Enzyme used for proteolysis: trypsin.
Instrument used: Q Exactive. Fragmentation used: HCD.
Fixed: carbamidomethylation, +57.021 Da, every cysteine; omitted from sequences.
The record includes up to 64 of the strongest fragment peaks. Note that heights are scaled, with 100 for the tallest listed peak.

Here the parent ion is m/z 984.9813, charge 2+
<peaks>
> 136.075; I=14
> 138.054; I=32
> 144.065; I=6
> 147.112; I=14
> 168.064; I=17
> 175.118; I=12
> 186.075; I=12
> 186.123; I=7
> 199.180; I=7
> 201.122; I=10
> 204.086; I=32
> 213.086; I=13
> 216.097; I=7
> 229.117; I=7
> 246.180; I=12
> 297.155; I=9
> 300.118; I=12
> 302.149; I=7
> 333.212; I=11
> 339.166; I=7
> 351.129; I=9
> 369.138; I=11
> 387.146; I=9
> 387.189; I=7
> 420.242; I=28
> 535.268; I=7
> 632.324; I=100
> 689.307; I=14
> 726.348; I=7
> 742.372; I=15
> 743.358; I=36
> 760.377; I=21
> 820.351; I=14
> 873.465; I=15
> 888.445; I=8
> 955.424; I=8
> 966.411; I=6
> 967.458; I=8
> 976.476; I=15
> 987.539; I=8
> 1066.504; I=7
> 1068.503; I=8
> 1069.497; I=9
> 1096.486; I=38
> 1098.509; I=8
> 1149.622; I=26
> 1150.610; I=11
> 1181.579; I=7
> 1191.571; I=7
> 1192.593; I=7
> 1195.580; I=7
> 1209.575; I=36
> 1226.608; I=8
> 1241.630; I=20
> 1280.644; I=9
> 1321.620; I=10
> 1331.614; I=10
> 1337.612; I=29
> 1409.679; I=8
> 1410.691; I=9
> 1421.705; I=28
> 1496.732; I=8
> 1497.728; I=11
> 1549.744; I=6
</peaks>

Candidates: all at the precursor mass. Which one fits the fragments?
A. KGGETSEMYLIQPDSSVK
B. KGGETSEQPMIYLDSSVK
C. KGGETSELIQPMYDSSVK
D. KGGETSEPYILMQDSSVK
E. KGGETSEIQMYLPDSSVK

Selected: A, KGGETSEMYLIQPDSSVK. Tally of matched b and y ions: 17 for A, 12 for B, 11 for C, 11 for D and 12 for E.

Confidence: high, 99%
What each peak is:
632.324 → y6+
1096.486 → b10+
743.358 → y7-NH3+
1209.575 → b11+
1337.612 → b12+
420.242 → y4+
1149.622 → y10+
760.377 → y7+
976.476 → precursor-NH3++
873.465 → y8+
742.372 → y7-H2O+
136.075 → imm(Y)
820.351 → b8+
689.307 → b7+
147.112 → y1+
213.086 → int PD
246.180 → y2+
300.118 → int PDS
1497.728 → y13+ M+1
333.212 → y3+
1280.644 → y11+
387.146 → int PDSS
1069.497 → a10+ M+1
1410.691 → y12+ M+1
1409.679 → y12+
1068.503 → a10+
1496.732 → y13+
1181.579 → a11+
1191.571 → b11-H2O+
535.268 → y5+
186.123 → b2+